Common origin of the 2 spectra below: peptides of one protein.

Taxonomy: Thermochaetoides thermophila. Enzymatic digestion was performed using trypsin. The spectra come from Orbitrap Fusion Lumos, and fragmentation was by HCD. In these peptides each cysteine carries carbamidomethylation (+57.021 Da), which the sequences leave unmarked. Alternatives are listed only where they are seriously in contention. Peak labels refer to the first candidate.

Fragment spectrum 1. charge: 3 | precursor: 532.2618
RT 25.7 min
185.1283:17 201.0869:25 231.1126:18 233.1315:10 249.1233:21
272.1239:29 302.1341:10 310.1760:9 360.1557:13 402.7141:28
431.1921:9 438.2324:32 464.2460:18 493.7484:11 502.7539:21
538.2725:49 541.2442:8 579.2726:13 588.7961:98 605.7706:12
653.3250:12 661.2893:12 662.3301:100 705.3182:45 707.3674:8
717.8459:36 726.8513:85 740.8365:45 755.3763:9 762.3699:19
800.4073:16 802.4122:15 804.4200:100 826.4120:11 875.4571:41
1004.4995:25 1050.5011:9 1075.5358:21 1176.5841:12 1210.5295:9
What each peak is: y(4)+ (464.25); y(5)+ (579.27); y(6)+ (707.37); y(7)+ (804.42); y(7)++ (402.71); y(8)+ (875.46); y(8)++ (438.23); y(9)+ (1004.50); y(9)++ (502.75); y(10)+ (1075.54); y(10)++ (538.27); y(11)+ (1176.58); y(11)++ (588.80); y(12)++ (662.33); y(13)++ (726.85); y(14)++ (762.37); b(3)+ (272.12); y(9)-H2O++ (493.75); y(12)-H2O++ (653.33); y(13)-H2O++ (717.85); internal AE (201.09); internal FT-H2O (231.11); internal FT (249.12); internal TAE (302.13)
Assignment: AAEFTAEAPKDTTSR (99%)

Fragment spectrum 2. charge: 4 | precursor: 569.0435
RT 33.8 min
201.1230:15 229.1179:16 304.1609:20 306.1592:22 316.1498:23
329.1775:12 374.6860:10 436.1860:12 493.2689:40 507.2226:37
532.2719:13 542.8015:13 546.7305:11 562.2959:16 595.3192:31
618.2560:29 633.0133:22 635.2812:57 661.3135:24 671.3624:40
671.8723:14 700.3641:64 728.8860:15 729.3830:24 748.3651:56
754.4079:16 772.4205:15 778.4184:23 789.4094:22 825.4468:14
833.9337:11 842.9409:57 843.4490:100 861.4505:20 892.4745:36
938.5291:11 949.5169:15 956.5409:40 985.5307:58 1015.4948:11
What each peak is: y(2)+ (304.16); y(4)+ (532.27); y(5)+ (661.31); y(6)+ (789.41); y(8)+ (985.53); y(8)++ (493.27); y(8)+++ (329.18); y(9)++ (542.80); y(12)++ (728.89); y(13)++ (778.42); y(14)++ (842.94); y(14)+++ (562.30); y(15)++ (892.47); y(15)+++ (595.32); y(16)+++ (633.01); y(19)+++ (729.38); y(14)-H2O++ (833.93); internal DL-CO (201.12); internal DL (229.12); internal SDL (316.15); y(14)++ M+1 (843.45)
Assignment: SSSDLVEVDKEVPVKEVEER (99%)
Probably co-isolated: KVSIEAGSALIQACEK/3 at m/z 568.64, with y(3)+ (436.19); y(4)+ (507.22); y(5)+ (635.28); y(6)+ (748.37); b(8)+ (772.42); y(7)+ (861.45); b(10)+ (956.54)

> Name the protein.
Endoplasmic reticulum junction formation protein lunapark (CTHT_0011300, G0S0U8, Chaetomium thermophilum).

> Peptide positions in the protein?
AAEFTAEAPKDTTSR (325-339), SSSDLVEVDKEVPVKEVEER (340-359).

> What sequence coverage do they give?
Covered residues: 35/371 (9%).